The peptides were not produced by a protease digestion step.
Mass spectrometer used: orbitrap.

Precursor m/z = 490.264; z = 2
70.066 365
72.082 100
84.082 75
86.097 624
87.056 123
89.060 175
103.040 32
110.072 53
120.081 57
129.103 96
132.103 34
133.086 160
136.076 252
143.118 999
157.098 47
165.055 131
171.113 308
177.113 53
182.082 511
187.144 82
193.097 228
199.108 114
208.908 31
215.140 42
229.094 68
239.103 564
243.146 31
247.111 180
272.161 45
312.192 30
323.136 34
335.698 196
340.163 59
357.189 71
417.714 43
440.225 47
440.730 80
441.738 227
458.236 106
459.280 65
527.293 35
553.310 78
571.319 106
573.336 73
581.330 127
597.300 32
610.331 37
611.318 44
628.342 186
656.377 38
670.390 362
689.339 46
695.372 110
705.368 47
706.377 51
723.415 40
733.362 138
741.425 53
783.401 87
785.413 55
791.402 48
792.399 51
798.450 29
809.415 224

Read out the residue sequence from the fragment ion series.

The precursor ion at m/z 490.264 carries charge 2+, so its neutral mass is 978.513 Da.

y fragments, read from the C-terminus, starting with one water and one proton (19.018):
y1 182.082: +163.064 = Y
y2 239.103: +57.021 = G
y ion 581.330: +342.227 = residues left unassigned
y ion 695.372: +114.042 = N
y ion 809.415: +114.043 = N
Spacing between the final y ion and MH+: 170.11 = a gap that could be A + V, or G + L/I

b ions in order from the N-terminus, measured from a proton (1.007):
b2 171.113: +170.106 = a gap that could be A + V, or G + L/I
b ion 527.293: +356.180 = residues left unassigned
b ion 628.342: +101.049 = T
b ion 741.425: +113.083 = L/I
b ion 798.450: +57.025 = G
Interval from the last b ion to the full peptide (MH+ less H2O): 163.06 = Y

Between the cleavages of b 527.293 and y 581.330, by the precursor mass: 128.10 = K

So far the sequence reads <gap 170.106>NNKTLGY, with masses in place of the unread parts. Read L as L or I.

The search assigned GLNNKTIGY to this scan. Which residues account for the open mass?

170.106 = GL (calculated 170.106)
Calculated mass 978.513 Da; observed 978.513 Da.

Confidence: confident, 99%
Peaks accounted for: 84.082 imm. K-NH3 | 86.097 imm. L/I | 87.056 imm. N | 136.076 imm. Y | 143.118 a2 | 171.113 b2 | 182.082 y1 | 187.144 internal TI-CO | 215.140 internal TI | 229.094 internal NN | 239.103 y2 | 243.146 internal NK | 272.161 internal TIG | 357.189 internal NNK | 458.236 internal NNKT | 527.293 b5 | 581.330 y5 | 610.331 b6-H2O | 611.318 b6-NH3 | 628.342 b6 | 695.372 y6 | 723.415 b7-H2O | 741.425 b7 | 791.402 y7-H2O | 798.450 b8 | 809.415 y7